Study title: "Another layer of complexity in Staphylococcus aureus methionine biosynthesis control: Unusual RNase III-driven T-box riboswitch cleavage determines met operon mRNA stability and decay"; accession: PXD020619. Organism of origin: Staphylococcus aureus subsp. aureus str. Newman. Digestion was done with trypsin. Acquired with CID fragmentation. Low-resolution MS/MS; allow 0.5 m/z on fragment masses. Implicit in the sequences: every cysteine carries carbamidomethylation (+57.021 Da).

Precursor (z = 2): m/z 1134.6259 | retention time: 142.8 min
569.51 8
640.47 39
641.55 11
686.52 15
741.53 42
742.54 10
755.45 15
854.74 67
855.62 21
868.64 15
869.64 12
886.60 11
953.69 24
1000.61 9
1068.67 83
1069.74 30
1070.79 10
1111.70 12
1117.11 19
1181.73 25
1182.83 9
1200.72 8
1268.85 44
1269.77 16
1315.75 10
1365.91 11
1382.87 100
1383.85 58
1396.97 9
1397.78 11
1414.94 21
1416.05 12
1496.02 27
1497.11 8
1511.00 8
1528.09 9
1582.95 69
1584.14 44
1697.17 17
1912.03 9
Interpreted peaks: y6 640.47, y7 741.53, y8 854.74, y9 953.69, y10 1068.67, y11 1181.73, y12 1268.85, y13 1382.87, y14 1496.02, y15 1582.95, y18 1912.03, b7 686.52, b9 886.60, b10 1000.61, b12 1200.72, b13 1315.75, b14 1414.94, y13-NH3 1365.91, b8-H2O 755.45, b9-H2O 868.64, b14-H2O 1396.97, b14-NH3 1397.78, b15-NH3 1511.00, y6 13C 641.55, y7 13C 742.54, y8 13C 855.62, y10 13C 1069.74, y11 13C 1182.83, y12 13C 1269.77, y13 13C 1383.85, b14 13C 1416.05, y14 13C 1497.11, y15 13C 1584.14
Candidate peptides:
1. VSGITDLSINSIDVLTGLDTVK(+8.01)	99%
Modifications: a heavy SILAC label on K22; Molecular formula: C92[13C]6H170N22[15N]2O36; Intensity explained: 91%; Cleavages seen: 11 of 21; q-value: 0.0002; From protein: Adenylosuccinate synthetase (purA, P65884); Taxon: Staphylococcus aureus; Neutral mass: 2267.237 Da; Order not shown by the fragments: V1-I4, T5-L7, G17-K22